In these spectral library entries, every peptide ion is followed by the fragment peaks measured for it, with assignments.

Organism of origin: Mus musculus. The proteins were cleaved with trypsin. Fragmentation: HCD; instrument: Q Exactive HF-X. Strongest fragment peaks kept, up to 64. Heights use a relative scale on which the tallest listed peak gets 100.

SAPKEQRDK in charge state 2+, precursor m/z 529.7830
84.081	10	imm(K-NH3)
90.739	3	?
104.052	4	?
129.103	23	y1-H2O+
131.082	18	a2+
147.113	4	y1+
159.077	10	b2+
190.246	5	?
192.123	4	?
217.610	22	?
226.155	10	PK internal
247.811	3	?
302.796	4	?
386.702	12	?
402.223	6	y6++
410.014	5	?
410.079	5	?
416.308	4	?
440.851	5	?
441.743	7	y7-H2O++
442.235	5	y7-NH3++
450.749	100	y7++
464.777	6	?
465.278	11	?
466.238	4	?
486.264	6	y8++
520.816	5	?
546.298	5	y4+
628.349	4	?
675.339	13	y5+
684.329	5	?
803.438	5	y6+
900.475	10	?
Probability: 99%

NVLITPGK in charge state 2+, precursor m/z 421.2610
60.296	4	?
61.390	4	?
70.066	17	imm(P)
72.082	32	imm(V)
84.045	15	?
84.081	25	imm(K-NH3)
86.097	61	imm(L/I)
88.040	12	?
93.388	4	?
102.055	8	?
102.532	4	?
110.071	7	?
120.081	16	?
127.087	6	?
129.102	27	y1-H2O+
130.050	10	?
130.086	14	y1-NH3+
133.985	5	?
136.076	11	?
141.102	12	?
143.118	5	?
147.113	20	y1+
159.092	4	?
169.097	12	?
175.119	10	?
186.123	100	a2+
204.135	7	y2+
210.906	5	?
214.118	28	b2+
216.554	28	?
216.580	10	?
231.042	6	?
283.176	8	y3-H2O+
301.186	71	y3+
327.202	11	b3+
337.700	8	?
402.235	16	y4+
404.236	4	?
405.211	5	?
409.592	4	?
515.314	5	y5+
628.404	9	y6+
681.461	4	?
Probability: 99%

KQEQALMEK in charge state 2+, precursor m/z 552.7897
84.045	7	imm(E-H2O)
84.081	56	imm(K-NH3)
86.097	9	imm(L/I)
101.071	4	imm(Q)
102.055	7	imm(E)
104.053	8	imm(M)
110.071	9	?
112.087	3	?
129.102	100	y1-H2O+
130.086	18	y1-NH3+
147.113	33	y1+
155.081	4	?
175.119	8	?
181.060	3	?
186.124	6	?
187.144	4	?
209.091	5	?
216.384	17	?
218.150	5	?
226.119	14	?
226.154	11	?
240.134	9	b2-NH3+
244.166	14	?
258.143	7	y2-H2O+
262.139	25	?
276.154	7	y2+
283.175	4	?
302.842	3	?
407.195	5	y3+
412.219	4	?
430.239	17	?
434.186	4	?
445.707	3	?
467.230	3	?
513.588	5	?
519.591	35	?
519.926	26	?
520.264	13	?
520.582	5	?
525.595	15	?
525.925	10	?
526.259	6	?
527.241	3	?
531.274	3	?
535.277	3	?
535.766	3	?
544.275	13	precursor-NH3++
544.767	10	?
547.296	5	?
564.268	15	?
573.272	6	?
581.299	3	?
591.311	5	y5+
595.293	5	?
652.327	5	?
672.359	7	?
685.848	3	?
707.870	19	?
729.386	5	?
844.415	14	?
848.409	7	y7+
959.443	11	y8-NH3+
976.469	4	y8+
977.455	4	?
Probability: 99%

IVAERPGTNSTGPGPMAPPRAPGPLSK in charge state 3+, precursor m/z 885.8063
185.165	17	a2+
213.159	9	b2+
234.145	16	y2+
302.833	7	?
439.228	7	?
454.213	8	PGPMA internal
458.247	4	?
510.303	27	y10++
538.301	5	?
539.301	10	?
545.823	8	y11++
569.339	15	b5+
583.305	6	b12-H2O++
598.356	10	y6+
659.869	24	y13++
660.359	19	?
669.348	11	b14++
717.864	9	b15++
736.903	23	y15++
765.419	20	y16++
769.399	6	?
783.393	9	b16++
786.454	5	?
799.366	13	?
818.914	5	b17++
819.407	7	?
837.416	4	?
853.454	7	?
867.445	4	b18++
868.466	12	?
879.818	11	?
880.141	17	precursor-NH3+++
922.553	11	y9+
938.500	7	b9+
971.449	4	?
1001.594	7	y10-H2O+
1002.584	4	y10-NH3+
1019.599	100	y10+
1025.536	8	b10+
1029.528	9	b21++
1044.024	6	y22++
1044.534	11	y22++ isotope
1090.634	22	y11+
1098.589	5	a11+
1106.567	9	b23++
1125.531	7	?
1126.580	23	b11+
1155.594	6	?
1183.606	46	b12+
1197.638	9	?
1211.642	16	b25++
1221.677	5	y12+
1222.137	12	y25++
1255.152	8	b26++
1256.171	10	?
1264.156	8	?
1272.673	4	?
1318.726	17	y13+
1320.712	7	?
1337.684	30	b14+
1375.755	11	y14+
1529.811	5	y16+
1565.764	4	b16+
1636.819	10	b17+
Probability: 99%

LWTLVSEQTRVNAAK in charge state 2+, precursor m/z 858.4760
129.103	8	y1-H2O+
130.066	6	?
130.086	6	y1-NH3+
132.081	5	?
141.102	34	?
147.113	12	y1+
159.092	8	imm(W)
187.086	10	?
187.145	5	TL-CO internal
215.139	9	TL internal
218.150	11	y2+
266.151	4	?
272.177	25	a2+
284.161	8	?
288.134	5	WT internal
289.188	8	y3+
300.170	49	b2+
302.832	7	?
314.208	8	TLV internal
357.193	4	?
383.207	36	b3-H2O+
401.218	52	b3+
403.228	11	y4+
427.291	5	?
468.300	6	?
482.275	4	?
486.309	5	a4+
496.292	25	b4-H2O+
500.289	6	WTLV internal
502.299	4	y5+
514.304	11	b4+
552.296	4	y10++
585.380	4	a5+
595.363	5	b5-H2O+
601.831	7	y11++
613.374	5	b5+
658.375	14	y12++
700.388	8	y13-NH3++
708.894	24	y13++
759.453	10	y7+
797.422	4	?
801.934	13	y14++
849.466	10	precursor-H2O++
849.973	15	precursor-NH3++
887.505	16	y8+
888.497	6	?
957.482	7	?
975.483	8	?
1016.542	18	y9+
1057.545	3	?
1085.554	5	y10-H2O+
1086.549	11	y10-NH3+
1103.580	100	y10+
1185.618	7	y11-NH3+
1202.648	51	y11+
1214.662	4	b10+
1285.723	4	?
1315.733	23	y12+
1399.757	5	y13-NH3+
1416.780	49	y13+
1427.760	6	b12+
1498.795	6	b13+
1500.819	4	?
1569.830	6	b14+
Probability: 99%

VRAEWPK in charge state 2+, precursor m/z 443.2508
70.029	10	?
70.066	100	imm(P)
72.081	28	imm(V)
74.060	7	?
84.045	7	imm(E-H2O)
84.081	39	imm(K-NH3)
86.097	53	?
87.056	5	?
102.055	7	imm(E)
110.072	34	?
115.087	7	?
120.081	22	?
129.102	75	y1-H2O+
130.065	12	?
130.086	10	y1-NH3+
136.075	5	?
143.081	10	?
145.060	8	?
147.112	31	y1+
159.092	13	imm(W)
173.128	14	?
175.118	9	?
183.113	9	?
199.107	12	?
200.140	5	?
201.123	8	?
203.104	8	?
214.130	5	?
217.336	6	?
217.361	13	?
225.098	7	?
226.155	24	y2-H2O+
227.102	11	?
239.094	9	?
239.149	5	b2-NH3+
242.121	5	?
244.165	57	y2+
256.175	5	b2+
258.143	5	?
267.115	13	?
285.133	13	?
299.142	20	?
307.673	9	?
308.147	22	?
324.183	10	?
329.189	10	?
337.700	6	?
342.195	51	?
360.236	7	?
400.883	6	?
437.901	5	?
440.226	5	?
456.258	28	b4+
457.179	8	?
457.289	31	?
526.203	9	?
544.213	9	?
568.313	5	?
586.331	22	?
614.345	8	a5+
625.269	8	?
642.336	33	b5+
683.383	20	?
684.377	9	?
Probability: 85%